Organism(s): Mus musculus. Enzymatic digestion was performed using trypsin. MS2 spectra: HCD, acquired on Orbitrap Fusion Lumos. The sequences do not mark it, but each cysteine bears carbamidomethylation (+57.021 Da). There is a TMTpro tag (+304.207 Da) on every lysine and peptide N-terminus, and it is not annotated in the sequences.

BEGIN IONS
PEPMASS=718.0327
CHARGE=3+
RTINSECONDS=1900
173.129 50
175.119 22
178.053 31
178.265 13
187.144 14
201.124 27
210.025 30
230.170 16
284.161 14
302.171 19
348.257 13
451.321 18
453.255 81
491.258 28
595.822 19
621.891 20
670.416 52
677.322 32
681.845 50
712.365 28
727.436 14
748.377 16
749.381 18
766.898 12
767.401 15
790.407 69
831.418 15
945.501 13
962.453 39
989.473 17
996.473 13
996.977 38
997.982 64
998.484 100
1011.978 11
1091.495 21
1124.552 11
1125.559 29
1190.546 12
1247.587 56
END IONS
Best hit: LRSEDGVEGDLGETQSR (prob. 99%)
Calculated mass: 2151.0728 Da; Share of listed intensity explained: 41%; Bond coverage: 8 of 16; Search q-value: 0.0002; Protein's organism: Mus musculus; Precursor neutral mass: 2151.076 Da
Assigned peaks:
  175.119 y1
  453.255 b5 2+
  491.258 y4
  595.822 b8 2+
  677.322 y6
  681.845 b10 2+
  766.898 b12 2+
  767.401 b12 2+ isotope
  790.407 y7
  831.418 b13 2+
  945.501 b6-NH3
  962.453 y9
  1091.495 y10
  1247.587 y12